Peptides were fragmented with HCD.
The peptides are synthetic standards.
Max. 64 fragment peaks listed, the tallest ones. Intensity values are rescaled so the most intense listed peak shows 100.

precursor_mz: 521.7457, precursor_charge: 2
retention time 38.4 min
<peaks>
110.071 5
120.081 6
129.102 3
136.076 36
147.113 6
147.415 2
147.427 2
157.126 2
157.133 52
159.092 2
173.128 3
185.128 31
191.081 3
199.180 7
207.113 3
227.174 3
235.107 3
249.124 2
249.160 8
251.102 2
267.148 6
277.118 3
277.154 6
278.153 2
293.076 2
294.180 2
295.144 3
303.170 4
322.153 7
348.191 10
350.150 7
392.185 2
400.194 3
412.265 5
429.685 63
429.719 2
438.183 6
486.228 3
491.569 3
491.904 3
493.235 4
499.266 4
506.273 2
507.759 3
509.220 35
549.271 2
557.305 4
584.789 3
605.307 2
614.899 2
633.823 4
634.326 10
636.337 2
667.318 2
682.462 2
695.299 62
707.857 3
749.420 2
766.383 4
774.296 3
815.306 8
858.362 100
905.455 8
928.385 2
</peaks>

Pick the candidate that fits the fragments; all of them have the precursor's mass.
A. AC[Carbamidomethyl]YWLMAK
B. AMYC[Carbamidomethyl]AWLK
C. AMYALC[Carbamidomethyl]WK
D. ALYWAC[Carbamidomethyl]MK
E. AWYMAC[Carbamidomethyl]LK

Best fit: D
Ion matches (b and y): 2 for A, 2 for B, 2 for C, 11 for D and 2 for E.

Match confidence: near certain, 99%
Assigned peaks:
147.113,y1+
278.153,y2+
438.183,y3+
509.220,y4+
695.299,y5+
858.362,y6+
429.685,y6++
486.228,y7++
185.128,b2+
348.191,b3+
605.307,b5+
129.102,y1-H2O+
157.133,a2+
249.160,int LY-CO
277.154,int LY
322.153,int YW-CO
350.150,int YW
136.076,imm(Y)
159.092,imm(W)